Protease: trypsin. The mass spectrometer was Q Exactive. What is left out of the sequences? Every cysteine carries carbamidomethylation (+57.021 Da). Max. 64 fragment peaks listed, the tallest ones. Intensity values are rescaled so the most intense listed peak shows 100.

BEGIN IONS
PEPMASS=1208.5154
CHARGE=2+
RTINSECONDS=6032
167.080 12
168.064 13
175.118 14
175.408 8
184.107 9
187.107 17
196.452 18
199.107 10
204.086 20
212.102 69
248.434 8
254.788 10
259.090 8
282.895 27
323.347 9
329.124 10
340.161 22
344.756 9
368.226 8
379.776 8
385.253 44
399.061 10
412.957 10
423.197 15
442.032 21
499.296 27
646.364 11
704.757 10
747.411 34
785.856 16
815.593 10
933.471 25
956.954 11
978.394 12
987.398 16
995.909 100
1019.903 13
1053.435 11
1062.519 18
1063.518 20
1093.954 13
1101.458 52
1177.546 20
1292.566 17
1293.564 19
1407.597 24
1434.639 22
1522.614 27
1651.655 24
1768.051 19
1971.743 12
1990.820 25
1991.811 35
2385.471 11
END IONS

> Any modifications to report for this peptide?
None to report.

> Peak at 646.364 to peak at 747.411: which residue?
The gap amounts to 101.047; the matching residue is threonine (T) at residue mass 101.048.

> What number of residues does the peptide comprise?
The peptide has 21 residues.

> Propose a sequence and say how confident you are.
DVPNPNQEDDDDEGETFNPLR 99%

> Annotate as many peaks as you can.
[(175.118, "y1"), (184.107, "int PN-CO"), (187.107, "a2"), (212.102, "int PN"), (340.161, "int PNQ"), (368.226, "y3-NH3"), (385.253, "y3"), (423.197, "int PNPN"), (499.296, "y4"), (646.364, "y5"), (747.411, "y6"), (933.471, "y8"), (987.398, "y17-NH3^2"), (995.909, "y17^2"), (1062.519, "y9"), (1063.518, "y9 isotope"), (1101.458, "y19^2"), (1177.546, "y10"), (1292.566, "y11"), (1293.564, "y11 isotope"), (1407.597, "y12"), (1522.614, "y13"), (1651.655, "y14"), (1990.820, "y17"), (1991.811, "y17 isotope")]